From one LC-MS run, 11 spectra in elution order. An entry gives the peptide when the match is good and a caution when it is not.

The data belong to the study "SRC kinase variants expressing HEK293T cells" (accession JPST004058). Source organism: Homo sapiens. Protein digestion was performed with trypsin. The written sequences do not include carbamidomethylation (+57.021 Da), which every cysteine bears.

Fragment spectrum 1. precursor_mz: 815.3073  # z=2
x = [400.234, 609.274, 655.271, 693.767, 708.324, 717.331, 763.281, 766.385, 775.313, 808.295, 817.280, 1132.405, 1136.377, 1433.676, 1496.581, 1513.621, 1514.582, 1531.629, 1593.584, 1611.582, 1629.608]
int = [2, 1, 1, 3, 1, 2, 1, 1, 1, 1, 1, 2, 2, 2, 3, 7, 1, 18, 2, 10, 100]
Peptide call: DQHLNNS[Phospho]SSS[Phospho]PQR
Estimated probability: 0.30
Alternatives: DQHLNNSS[Phospho]SS[Phospho]PQR, 0.25; DQHLNNSSS[Phospho]S[Phospho]PQR, 0.20; DQHLNNS[Phospho]SS[Phospho]SPQR, 0.05
Localization is not certain.
Explained peaks for the first candidate:
| m/z | ion |
|---|---|
| 400.23 | y(3) |
| 1136.38 | y(9) |
| 693.77 | y(11)++ |
| 1514.58 | y(12) |
| 1496.58 | y(12)-H2O |
| 1132.41 | b(10)-H3PO4 |
| 1629.61 | p |

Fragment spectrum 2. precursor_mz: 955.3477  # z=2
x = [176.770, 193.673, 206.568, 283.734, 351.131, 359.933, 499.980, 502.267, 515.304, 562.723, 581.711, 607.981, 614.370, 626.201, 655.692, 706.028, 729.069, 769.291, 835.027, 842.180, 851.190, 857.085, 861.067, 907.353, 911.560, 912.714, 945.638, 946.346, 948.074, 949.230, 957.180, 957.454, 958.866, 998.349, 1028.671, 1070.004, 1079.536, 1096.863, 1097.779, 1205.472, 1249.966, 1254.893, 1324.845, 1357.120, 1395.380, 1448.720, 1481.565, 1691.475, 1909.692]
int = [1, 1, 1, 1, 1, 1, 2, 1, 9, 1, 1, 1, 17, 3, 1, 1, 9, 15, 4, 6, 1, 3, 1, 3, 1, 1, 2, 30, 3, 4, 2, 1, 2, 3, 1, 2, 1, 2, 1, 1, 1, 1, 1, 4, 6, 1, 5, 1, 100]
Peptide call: ENES[Phospho]S[Phospho]DSEEEVSRPR
Estimated probability: 0.25
Alternatives: ENESS[Phospho]DS[Phospho]EEEVSRPR, 0.20; ENES[Phospho]SDS[Phospho]EEEVSRPR, 0.10
Localization is not certain.
Explained peaks for the first candidate:
| m/z | ion |
|---|---|
| 515.30 | y(4) |
| 614.37 | y(5) |
| 769.29 | y(12)++ |
| 1395.38 | b(11) |
| 946.35 | p-H2O++ |
| 1909.69 | p |

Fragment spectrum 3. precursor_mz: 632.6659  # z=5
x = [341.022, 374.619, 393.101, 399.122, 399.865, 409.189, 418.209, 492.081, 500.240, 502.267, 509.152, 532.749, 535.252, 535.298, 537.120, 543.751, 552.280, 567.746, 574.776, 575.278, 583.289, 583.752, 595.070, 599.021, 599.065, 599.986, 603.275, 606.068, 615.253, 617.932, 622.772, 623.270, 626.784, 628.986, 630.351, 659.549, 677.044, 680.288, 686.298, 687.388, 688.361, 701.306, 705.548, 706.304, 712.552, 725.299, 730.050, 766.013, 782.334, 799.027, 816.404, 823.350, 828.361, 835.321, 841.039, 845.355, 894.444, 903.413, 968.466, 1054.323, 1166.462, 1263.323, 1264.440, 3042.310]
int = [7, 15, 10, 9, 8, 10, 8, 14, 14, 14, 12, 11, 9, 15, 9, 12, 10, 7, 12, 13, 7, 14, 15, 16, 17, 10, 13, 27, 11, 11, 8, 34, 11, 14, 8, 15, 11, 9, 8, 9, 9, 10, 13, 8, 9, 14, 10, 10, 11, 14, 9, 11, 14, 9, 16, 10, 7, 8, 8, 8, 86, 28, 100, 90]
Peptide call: LVVGTY[Phospho]DSSNAS[Phospho]DSEFSDFETSRDKSR
Estimated probability: 0.15
Alternatives: LVVGTY[Phospho]DSS[Phospho]NASDSEFSDFETSRDKSR, 0.05; LVVGTY[Phospho]DS[Phospho]SNASDSEFSDFETSRDKSR, 0.05
Localization is not certain.
Explained peaks for the first candidate:
| m/z | ion |
|---|---|
| 535.25 | y(13)+++ |
| 903.41 | y(15)++ |
| 1166.46 | y(20)++ |
| 828.36 | b(7) |

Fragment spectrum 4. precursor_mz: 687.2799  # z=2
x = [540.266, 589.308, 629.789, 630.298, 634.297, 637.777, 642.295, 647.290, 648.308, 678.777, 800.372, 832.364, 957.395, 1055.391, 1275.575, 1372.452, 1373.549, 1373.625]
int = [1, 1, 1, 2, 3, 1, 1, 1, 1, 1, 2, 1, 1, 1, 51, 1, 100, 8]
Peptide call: ASREES[Phospho]WESGR
Estimated probability: 0.65
Alternatives: AS[Phospho]REESWESGR, 0.25
Localization is not certain.
Taxon: Homo sapiens
Explained peaks for the first candidate:
| m/z | ion |
|---|---|
| 634.30 | y(5) |
| 1055.39 | b(8) |
| 832.36 | y(7)-H3PO4 |
| 642.30 | b(6)-H3PO4 |
| 957.40 | b(8)-H3PO4 |
| 678.78 | p-NH3++ |
| 1373.55 | p |

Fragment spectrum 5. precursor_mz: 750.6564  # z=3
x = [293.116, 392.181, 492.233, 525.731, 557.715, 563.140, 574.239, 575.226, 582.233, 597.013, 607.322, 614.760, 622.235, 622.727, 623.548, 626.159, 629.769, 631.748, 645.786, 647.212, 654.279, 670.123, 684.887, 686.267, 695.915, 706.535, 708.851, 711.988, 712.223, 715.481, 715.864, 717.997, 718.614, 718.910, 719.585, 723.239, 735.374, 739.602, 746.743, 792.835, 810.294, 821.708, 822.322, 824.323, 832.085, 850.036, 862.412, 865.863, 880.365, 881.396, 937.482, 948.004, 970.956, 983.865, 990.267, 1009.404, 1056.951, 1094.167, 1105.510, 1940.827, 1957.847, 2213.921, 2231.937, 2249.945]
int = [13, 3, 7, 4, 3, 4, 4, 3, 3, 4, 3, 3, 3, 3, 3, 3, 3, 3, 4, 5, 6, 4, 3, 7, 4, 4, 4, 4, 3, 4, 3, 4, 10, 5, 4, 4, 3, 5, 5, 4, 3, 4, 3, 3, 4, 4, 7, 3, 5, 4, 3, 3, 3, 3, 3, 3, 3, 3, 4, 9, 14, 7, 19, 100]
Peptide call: YEVSKS[Phospho]ENENQEQIEESK
Estimated probability: 0.70
Alternatives: YEVS[Phospho]KSENENQEQIEESK, 0.20
Localization is not certain.
Taxon: Homo sapiens
Explained peaks for the first candidate:
| m/z | ion |
|---|---|
| 492.23 | y(4) |
| 862.41 | y(7) |
| 822.32 | y(13)++ |
| 1957.85 | y(16) |
| 293.12 | b(2) |
| 392.18 | b(3) |
| 1940.83 | y(16)-NH3 |
| 622.24 | b(10)-NH3++ |
| 645.79 | b(11)-H3PO4++ |
| 686.27 | b(11)-NH3++ |
| 718.00 | p-H3PO4+++ |
| 2249.95 | p |

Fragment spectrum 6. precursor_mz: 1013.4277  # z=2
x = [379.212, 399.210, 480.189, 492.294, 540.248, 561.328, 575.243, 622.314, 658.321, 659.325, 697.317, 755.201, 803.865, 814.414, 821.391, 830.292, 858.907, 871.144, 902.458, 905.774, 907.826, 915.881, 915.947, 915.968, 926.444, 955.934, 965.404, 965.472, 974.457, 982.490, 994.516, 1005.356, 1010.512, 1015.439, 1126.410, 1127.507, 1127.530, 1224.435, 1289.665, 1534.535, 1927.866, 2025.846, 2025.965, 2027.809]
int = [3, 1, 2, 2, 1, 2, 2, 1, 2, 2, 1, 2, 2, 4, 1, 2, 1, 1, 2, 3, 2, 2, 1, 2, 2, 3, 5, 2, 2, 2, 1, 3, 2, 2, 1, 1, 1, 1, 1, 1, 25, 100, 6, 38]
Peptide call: LHQLS[Phospho]GS[Phospho]DQLESTAHSR
Estimated probability: 0.55
Alternatives: LHQLSGS[Phospho]DQLES[Phospho]TAHSR, 0.15; LHQLS[Phospho]GSDQLES[Phospho]TAHSR, 0.10; LHQLSGS[Phospho]DQLEST[Phospho]AHSR, 0.05
Localization is not certain.
Taxon: Homo sapiens
Explained peaks for the first candidate:
| m/z | ion |
|---|---|
| 399.21 | y(3) |
| 658.32 | y(6) |
| 1534.54 | y(13) |
| 379.21 | b(3) |
| 492.29 | b(4) |
| 1126.41 | b(9) |
| 1010.51 | y(9)-H2O |
| 2025.85 | p |

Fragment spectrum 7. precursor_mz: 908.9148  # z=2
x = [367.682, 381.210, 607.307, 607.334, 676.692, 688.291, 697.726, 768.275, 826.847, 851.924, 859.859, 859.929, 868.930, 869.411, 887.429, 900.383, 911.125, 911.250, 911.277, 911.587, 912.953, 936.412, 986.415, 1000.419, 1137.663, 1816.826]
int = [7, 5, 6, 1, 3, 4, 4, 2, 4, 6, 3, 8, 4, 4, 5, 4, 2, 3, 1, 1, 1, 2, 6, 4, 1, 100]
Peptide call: ITEVSCKS[Phospho]PQPESFK
Estimated probability: 0.55
Explained peaks:
| m/z | ion |
|---|---|
| 381.21 | y(3) |
| 607.31 | y(5) |
| 887.43 | b(8)-H3PO4 |
| 826.85 | b(14)-H2O++ |
| 859.93 | p-H3PO4++ |
| 900.38 | p-NH3++ |
| 1816.83 | p |

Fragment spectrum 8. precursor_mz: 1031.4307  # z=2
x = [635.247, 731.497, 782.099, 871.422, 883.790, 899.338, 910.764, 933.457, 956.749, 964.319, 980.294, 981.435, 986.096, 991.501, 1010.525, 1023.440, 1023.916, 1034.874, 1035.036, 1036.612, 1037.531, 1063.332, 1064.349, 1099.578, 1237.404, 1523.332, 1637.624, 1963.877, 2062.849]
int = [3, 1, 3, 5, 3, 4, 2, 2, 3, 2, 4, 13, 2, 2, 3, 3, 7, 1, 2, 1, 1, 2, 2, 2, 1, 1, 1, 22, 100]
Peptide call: S[Phospho]GSS[Phospho]QELDVKPSASPQER
Estimated probability: 0.25
Alternatives: S[Phospho]GS[Phospho]SQELDVKPSASPQER, 0.20; SGS[Phospho]S[Phospho]QELDVKPSASPQER, 0.10
Localization is not certain.
Explained peaks for the first candidate:
| m/z | ion |
|---|---|
| 871.42 | y(8) |
| 1063.33 | b(9) |

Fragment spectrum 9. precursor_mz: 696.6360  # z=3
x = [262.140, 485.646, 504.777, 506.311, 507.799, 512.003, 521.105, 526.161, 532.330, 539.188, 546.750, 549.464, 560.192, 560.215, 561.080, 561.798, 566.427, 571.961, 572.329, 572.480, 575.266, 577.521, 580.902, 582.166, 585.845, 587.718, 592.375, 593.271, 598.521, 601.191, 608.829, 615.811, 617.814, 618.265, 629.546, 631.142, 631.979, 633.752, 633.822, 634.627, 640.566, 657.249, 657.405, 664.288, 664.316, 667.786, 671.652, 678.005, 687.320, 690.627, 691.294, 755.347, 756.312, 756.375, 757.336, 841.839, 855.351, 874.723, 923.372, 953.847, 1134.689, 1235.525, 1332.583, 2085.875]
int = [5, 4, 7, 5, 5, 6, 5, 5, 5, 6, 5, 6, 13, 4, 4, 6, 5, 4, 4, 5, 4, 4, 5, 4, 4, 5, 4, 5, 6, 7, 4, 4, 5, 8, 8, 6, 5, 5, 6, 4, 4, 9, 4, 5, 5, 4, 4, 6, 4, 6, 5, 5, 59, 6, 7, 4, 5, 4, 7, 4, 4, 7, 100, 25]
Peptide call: HCFDPVPPAGNSS[Phospho]PTEAPK
Estimated probability: 0.45
Alternatives: HCFDPVPPAGNS[Phospho]SPTEAPK, 0.10
Localization is not certain.
Explained peaks for the first candidate:
| m/z | ion |
|---|---|
| 1235.53 | y(12) |
| 618.27 | y(12)++ |
| 1332.58 | y(13) |
| 560.19 | b(4) |
| 657.25 | b(5) |
| 756.31 | b(6) |
| 617.81 | y(13)-H3PO4++ |
| 690.63 | p-H2O+++ |

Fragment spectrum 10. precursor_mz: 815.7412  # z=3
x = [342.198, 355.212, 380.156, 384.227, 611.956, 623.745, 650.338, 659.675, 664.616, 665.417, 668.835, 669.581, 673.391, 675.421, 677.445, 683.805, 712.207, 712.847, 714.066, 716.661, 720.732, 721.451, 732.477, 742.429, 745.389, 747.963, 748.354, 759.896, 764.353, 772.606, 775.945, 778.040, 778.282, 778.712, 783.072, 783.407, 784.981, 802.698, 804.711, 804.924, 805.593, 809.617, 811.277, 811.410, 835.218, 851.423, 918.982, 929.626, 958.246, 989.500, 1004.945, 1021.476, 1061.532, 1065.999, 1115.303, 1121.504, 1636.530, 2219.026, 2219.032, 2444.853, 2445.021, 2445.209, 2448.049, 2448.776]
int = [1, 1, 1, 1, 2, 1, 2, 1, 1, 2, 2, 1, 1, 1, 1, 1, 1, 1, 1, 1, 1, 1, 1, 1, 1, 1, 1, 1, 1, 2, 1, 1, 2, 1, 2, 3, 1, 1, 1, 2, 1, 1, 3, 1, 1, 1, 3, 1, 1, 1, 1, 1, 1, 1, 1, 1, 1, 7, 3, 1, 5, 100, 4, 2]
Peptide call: ILGSAS[Phospho]PEEEQEKPILDRPTR
Estimated probability: 0.40
Alternatives: ILGS[Phospho]ASPEEEQEKPILDRPTR, 0.15
Localization is not certain.
Explained peaks for the first candidate:
| m/z | ion |
|---|---|
| 918.98 | y(15)++ |
| 2219.03 | y(19) |
| 778.04 | y(20)+++ |
| 355.21 | y(3)-H2O |
| 783.07 | p-H3PO4+++ |
| 2445.21 | p |
| 783.41 | p-H3PO4+++ isotope |

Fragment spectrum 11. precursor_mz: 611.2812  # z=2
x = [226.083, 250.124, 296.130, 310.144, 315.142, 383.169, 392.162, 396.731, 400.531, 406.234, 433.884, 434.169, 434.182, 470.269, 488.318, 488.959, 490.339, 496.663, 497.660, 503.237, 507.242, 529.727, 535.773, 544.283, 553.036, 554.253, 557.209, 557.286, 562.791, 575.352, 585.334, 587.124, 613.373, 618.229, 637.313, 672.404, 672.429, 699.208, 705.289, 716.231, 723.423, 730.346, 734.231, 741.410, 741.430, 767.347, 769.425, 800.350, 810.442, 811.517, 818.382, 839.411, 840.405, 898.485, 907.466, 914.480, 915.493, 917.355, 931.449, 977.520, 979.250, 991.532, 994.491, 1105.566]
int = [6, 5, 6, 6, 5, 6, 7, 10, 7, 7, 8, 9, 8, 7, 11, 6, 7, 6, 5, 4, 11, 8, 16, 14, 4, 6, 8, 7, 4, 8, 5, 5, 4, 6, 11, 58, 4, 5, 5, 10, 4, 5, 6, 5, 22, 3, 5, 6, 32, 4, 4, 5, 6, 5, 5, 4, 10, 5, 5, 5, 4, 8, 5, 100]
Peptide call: [Gln->pyro-Glu]-QPSSS[Phospho]PSSIIR
Estimated probability: 0.98
Taxon: Homo sapiens
Explained peaks:
| m/z | ion |
|---|---|
| 488.32 | y(4) |
| 575.35 | y(5) |
| 672.40 | y(6) |
| 839.41 | y(7) |
| 507.24 | y(9)++ |
| 296.13 | b(3) |
| 734.23 | b(7) |
| 741.43 | y(7)-H3PO4 |
| 915.49 | y(9)-H3PO4 |
| 716.23 | b(7)-H2O |